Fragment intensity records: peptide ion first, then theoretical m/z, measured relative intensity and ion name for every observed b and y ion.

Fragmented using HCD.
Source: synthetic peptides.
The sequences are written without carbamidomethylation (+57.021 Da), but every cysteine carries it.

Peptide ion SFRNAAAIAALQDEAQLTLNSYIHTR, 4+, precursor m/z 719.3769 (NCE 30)
1. 175.119 ... 90 y1
2. 207.116 ... 80 y3^2
3. 235.108 ... 40 b2
4. 276.167 ... 110 y2
5. 324.167 ... 30 b6^2
6. 359.685 ... 120 b7^2
7. 413.226 ... 310 y3
8. 416.227 ... 290 b8^2
9. 451.746 ... 360 b9^2
10. 487.264 ... 160 b10^2
11. 502.270 ... 40 y8^2
12. 526.310 ... 120 y4
13. 552.793 ... 50 y9^2
14. 576.289 ... 50 b5
15. 596.967 ... 10 y15^3
16. 609.336 ... 60 y10^2
17. 634.662 ... 20 y16^3
18. 647.326 ... 150 b6
19. 665.349 ... 50 b13^2
20. 673.365 ... 50 y11^2
21. 689.373 ... 130 y5
22. 708.883 ... 140 y12^2
23. 718.363 ... 1000 b7
24. 719.715 ... 50 y19^3
25. 765.389 ... 20 b15^2
26. 773.405 ... 120 y13^2
27. 776.405 ... 160 y6
28. 829.418 ... 40 b16^2
29. 830.918 ... 250 y14^2
30. 831.447 ... 660 b8
31. 890.448 ... 310 y7
32. 894.947 ... 330 y15^2
33. 902.484 ... 280 b9
34. 951.489 ... 180 y16^2
35. 973.521 ... 500 b10
36. 987.008 ... 170 y17^2
37. 1003.532 ... 210 y8
38. 1022.527 ... 150 y18^2
39. 1079.069 ... 20 y19^2
40. 1086.605 ... 100 b11
41. 1104.580 ... 340 y9
42. 1217.664 ... 180 y10
43. 1345.722 ... 90 y11
44. 1416.759 ... 50 y12

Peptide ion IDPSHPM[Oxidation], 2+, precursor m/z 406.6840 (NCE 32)
1. 166.053 ... 190 y1
2. 229.118 ... 250 b2
3. 263.106 ... 1000 y2
4. 292.628 ... 200 y5^2
5. 350.142 ... 70 y6^2
6. 400.165 ... 160 y3
7. 487.197 ... 150 y4
8. 584.250 ... 670 y5
9. 699.277 ... 180 y6

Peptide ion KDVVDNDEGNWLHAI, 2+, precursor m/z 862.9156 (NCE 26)
1. 244.129 ... 154 b2
2. 340.198 ... 769 y3
3. 343.198 ... 231 b3
4. 442.266 ... 192 b4
5. 453.282 ... 115 y4
6. 557.293 ... 231 b5
7. 636.778 ... 115 b11^2
8. 639.361 ... 77 y5
9. 761.850 ... 1000 b13^2
10. 786.363 ... 154 b7
11. 797.368 ... 808 b14^2
12. 810.426 ... 115 y7
13. 915.405 ... 77 b8
14. 939.468 ... 115 y8
15. 1054.495 ... 77 y9
16. 1086.470 ... 115 b10
17. 1168.538 ... 154 y10
18. 1272.549 ... 115 b11
19. 1283.565 ... 192 y11
20. 1382.634 ... 77 y12
21. 1385.633 ... 269 b12

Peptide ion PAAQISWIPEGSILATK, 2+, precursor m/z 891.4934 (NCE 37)
1. 147.113 ... 90 y1
2. 169.097 ... 570 b2
3. 240.134 ... 620 b3
4. 248.160 ... 170 y2
5. 319.198 ... 160 y3
6. 368.193 ... 1000 b4
7. 432.282 ... 290 y4
8. 481.277 ... 200 b5
9. 545.366 ... 70 y5
10. 568.309 ... 100 b6
11. 632.398 ... 50 y6
12. 689.419 ... 140 y7
13. 754.388 ... 70 b7
14. 818.462 ... 40 y8
15. 867.472 ... 70 b8
16. 915.515 ... 860 y9
17. 1028.599 ... 140 y10
18. 1214.678 ... 50 y11
19. 1301.710 ... 80 y12
20. 1414.794 ... 10 y13

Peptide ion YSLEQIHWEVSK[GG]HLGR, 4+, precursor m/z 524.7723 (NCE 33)
1. 175.119 ... 90 y1
2. 232.140 ... 320 y2
3. 241.645 ... 160 y4^2
4. 242.145 ... 80 y5^3
5. 251.103 ... 360 b2
6. 345.224 ... 310 y3
7. 347.193 ... 30 y8^3
8. 362.714 ... 80 y5^2
9. 406.230 ... 160 y6^2
10. 454.906 ... 130 y10^3
11. 455.764 ... 190 y7^2
12. 482.283 ... 440 y4
13. 492.600 ... 40 y11^3
14. 520.286 ... 100 y8^2
15. 535.287 ... 130 y12^3
16. 578.301 ... 470 y13^3
17. 613.325 ... 440 y9^2
18. 615.995 ... 740 y14^3
19. 622.316 ... 20 b14^3
20. 645.006 ... 560 y15^3
21. 681.855 ... 1000 y10^2
22. 724.421 ... 110 y5
23. 738.397 ... 350 y11^2
24. 802.426 ... 310 y12^2
25. 811.453 ... 330 y6
26. 866.948 ... 780 y13^2
27. 910.522 ... 200 y7
28. 923.490 ... 40 y14^2
29. 1039.564 ... 200 y8
30. 1225.644 ... 200 y9
31. 1362.703 ... 30 y10

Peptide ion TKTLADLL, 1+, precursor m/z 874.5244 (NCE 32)
1. 230.150 ... 770 b2
2. 331.198 ... 500 b3
3. 444.282 ... 570 b4
4. 515.319 ... 810 b5
5. 630.346 ... 990 b6
6. 743.430 ... 1000 b7

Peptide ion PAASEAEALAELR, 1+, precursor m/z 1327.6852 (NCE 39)
1. 169.097 ... 450 b2
2. 175.119 ... 830 y1
3. 240.134 ... 650 b3
4. 288.203 ... 1000 y2
5. 327.166 ... 340 b4
6. 417.246 ... 90 y3
7. 456.209 ... 460 b5
8. 488.283 ... 170 y4
9. 527.246 ... 380 b6
10. 601.367 ... 110 y5
11. 656.289 ... 450 b7
12. 672.404 ... 520 y6
13. 727.326 ... 490 b8
14. 801.446 ... 50 y7
15. 840.410 ... 140 b9
16. 872.484 ... 340 y8
17. 911.447 ... 60 b10
18. 1001.526 ... 50 y9
19. 1040.490 ... 50 b11
20. 1088.558 ... 40 y10
21. 1159.595 ... 40 y11
22. 1230.632 ... 30 y12